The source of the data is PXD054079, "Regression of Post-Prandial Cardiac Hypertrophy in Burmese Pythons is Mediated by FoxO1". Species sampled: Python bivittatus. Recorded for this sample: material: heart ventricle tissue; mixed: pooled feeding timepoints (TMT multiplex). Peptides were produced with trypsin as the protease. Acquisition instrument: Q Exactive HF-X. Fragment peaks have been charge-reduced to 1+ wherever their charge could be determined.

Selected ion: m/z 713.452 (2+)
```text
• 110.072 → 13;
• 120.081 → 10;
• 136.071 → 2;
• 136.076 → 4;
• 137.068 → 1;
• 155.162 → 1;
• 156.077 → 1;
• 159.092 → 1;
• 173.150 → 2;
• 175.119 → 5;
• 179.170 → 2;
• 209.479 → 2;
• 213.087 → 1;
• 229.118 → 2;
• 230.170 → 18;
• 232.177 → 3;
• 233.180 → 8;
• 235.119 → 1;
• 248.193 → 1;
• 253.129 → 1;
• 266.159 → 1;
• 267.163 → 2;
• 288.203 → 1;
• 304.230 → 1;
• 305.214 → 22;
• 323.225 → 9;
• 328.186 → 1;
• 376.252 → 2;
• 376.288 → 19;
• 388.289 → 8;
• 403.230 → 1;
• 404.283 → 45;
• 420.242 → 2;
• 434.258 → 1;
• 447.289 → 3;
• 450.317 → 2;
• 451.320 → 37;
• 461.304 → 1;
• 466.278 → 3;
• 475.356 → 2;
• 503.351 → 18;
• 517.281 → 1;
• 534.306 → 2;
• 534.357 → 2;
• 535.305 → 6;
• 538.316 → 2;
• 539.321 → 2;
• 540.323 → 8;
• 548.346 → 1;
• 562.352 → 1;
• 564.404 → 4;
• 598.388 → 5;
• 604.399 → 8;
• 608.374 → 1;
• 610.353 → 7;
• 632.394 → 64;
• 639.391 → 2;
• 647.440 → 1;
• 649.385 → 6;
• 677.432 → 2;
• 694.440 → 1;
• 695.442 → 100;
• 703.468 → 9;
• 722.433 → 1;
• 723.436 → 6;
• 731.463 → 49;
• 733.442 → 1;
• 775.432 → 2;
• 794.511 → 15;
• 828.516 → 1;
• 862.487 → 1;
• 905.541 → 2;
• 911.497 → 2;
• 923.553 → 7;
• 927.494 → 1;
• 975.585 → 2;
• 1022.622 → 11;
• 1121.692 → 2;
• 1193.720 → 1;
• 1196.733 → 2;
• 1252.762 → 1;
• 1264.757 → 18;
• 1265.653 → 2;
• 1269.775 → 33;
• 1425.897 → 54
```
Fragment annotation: 451.320 (y1), 598.388 (y2), 695.442 (y3), 794.511 (y4), 923.553 (y5), 1022.622 (y6), 404.283 (b1), 503.351 (b2), 632.394 (b3), 731.463 (b4), 828.516 (b5), 975.585 (b6), 677.432 (y3-H2O), 905.541 (y5-H2O), 376.288 (a1), 475.356 (a2), 604.399 (a3), 703.468 (a4), 1425.897 (p), 229.118 (internal VE), 328.186 (internal VEV), 120.081 (imm F), 305.214 (cleaved tag)
Proposed sequence: (+304.21)-VVEVPFK(+304.21), 99%
Formula: C56[13C]14H114N10[15N]4O16 | Explained intensity: 68% | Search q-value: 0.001 | Protein match: GMP reductase (GMPR2, A0A9F5N141) | Location: 290-296 | Taxon: Python bivittatus | Residues whose order the peaks leave open: none